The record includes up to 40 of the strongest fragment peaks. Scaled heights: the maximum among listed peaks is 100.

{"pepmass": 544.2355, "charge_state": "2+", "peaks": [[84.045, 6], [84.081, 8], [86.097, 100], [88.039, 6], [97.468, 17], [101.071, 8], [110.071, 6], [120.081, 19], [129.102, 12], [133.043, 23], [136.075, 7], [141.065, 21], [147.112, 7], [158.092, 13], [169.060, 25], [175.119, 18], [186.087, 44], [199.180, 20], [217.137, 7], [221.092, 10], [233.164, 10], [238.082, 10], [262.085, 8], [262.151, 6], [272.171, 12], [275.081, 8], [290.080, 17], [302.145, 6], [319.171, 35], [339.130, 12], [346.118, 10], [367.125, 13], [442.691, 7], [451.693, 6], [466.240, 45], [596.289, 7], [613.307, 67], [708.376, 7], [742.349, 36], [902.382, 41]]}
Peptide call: unassigned
Precursor neutral mass: 1086.456 Da

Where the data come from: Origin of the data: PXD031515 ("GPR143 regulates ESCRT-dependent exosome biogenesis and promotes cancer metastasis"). The sample was taken from Homo sapiens. The experiment used Q Exactive as its mass spectrometer.